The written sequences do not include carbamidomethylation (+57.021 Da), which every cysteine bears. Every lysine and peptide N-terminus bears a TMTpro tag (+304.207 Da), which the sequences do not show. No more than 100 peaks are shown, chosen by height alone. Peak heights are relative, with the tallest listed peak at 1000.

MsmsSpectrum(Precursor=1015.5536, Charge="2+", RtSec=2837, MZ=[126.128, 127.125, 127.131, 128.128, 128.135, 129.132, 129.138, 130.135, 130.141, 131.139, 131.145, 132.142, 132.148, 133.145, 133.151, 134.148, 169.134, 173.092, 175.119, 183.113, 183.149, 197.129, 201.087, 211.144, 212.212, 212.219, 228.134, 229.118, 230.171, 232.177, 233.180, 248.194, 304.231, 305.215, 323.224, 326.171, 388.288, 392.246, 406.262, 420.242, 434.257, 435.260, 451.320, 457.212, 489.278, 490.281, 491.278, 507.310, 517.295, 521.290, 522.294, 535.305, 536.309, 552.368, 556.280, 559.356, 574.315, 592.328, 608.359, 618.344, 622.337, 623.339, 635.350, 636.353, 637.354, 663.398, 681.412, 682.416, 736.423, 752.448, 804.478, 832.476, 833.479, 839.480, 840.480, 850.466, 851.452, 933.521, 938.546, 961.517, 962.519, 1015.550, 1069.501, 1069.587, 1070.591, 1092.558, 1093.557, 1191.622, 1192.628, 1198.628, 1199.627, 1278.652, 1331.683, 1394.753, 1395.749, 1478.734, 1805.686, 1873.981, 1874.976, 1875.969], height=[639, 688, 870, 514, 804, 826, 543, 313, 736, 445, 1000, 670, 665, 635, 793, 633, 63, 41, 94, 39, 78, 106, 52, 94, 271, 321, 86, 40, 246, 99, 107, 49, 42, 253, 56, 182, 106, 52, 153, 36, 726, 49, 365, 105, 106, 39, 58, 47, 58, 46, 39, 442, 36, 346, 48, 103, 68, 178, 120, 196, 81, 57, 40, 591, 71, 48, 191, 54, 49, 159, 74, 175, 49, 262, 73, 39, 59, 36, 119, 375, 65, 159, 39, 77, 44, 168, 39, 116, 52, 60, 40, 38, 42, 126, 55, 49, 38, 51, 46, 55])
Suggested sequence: ETTPVEMVSAETK (0.99)
Modifications: only the fixed ones; Calculated mass: 2029.0899 Da; Share of listed intensity explained: 86%; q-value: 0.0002; Protein: Centrosomal protein 170B (Cep170b, D4A1G8); Residues: 301-313; Taxon: Rattus norvegicus; Neutral mass: 2029.093 Da; Order not shown by the fragments: P4-V5
Assigned peaks: 126.128 reporter ion, 127.125 reporter ion, 127.131 reporter ion, 128.128 reporter ion, 128.135 reporter ion, 129.132 reporter ion, 129.138 reporter ion, 130.135 reporter ion, 130.141 reporter ion, 131.139 reporter ion, 131.145 reporter ion, 132.142 reporter ion, 132.148 reporter ion, 133.145 reporter ion, 133.151 reporter ion, 134.148 reporter ion, 169.134 internal-PV-CO, 173.092 internal-AE-CO, 197.129 internal-PV, 201.087 internal-AE, 229.118 internal-VE, 305.215 whole tag, 326.171 internal-PVE, 406.262 a1, 434.257 b1, 435.260 b1 isotope, 451.320 y1, 457.212 internal-PVEM, 507.310 a2, 517.295 b2-H2O, 535.305 b2, 536.309 b2 isotope, 552.368 y2, 556.280 internal-PVEMV, 608.359 a3, 618.344 b3-H2O, 636.353 b3, 637.354 b3 isotope, 663.398 y3-H2O, 681.412 y3, 682.416 y3 isotope, 752.448 y4, 804.478 a5, 832.476 b5, 833.479 b5 isotope, 839.480 y5, 840.480 y5 isotope, 933.521 a6, 938.546 y6, 961.517 b6, 962.519 b6 isotope, 1015.550 p++, 1069.587 y7, 1070.591 y7 isotope, 1092.558 b7, 1093.557 b7 isotope, 1191.622 b8, 1192.628 b8 isotope, 1198.628 y8, 1199.627 y8 isotope, 1278.652 b9, 1331.683 b10-H2O, 1394.753 y10, 1395.749 y10 isotope, 1478.734 b11

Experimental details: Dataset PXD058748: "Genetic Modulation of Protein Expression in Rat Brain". Species: Rattus norvegicus. Recorded for this sample: material: whole brain. The peptides result from digestion with trypsin. Instrument = Orbitrap Fusion; fragmentation = HCD.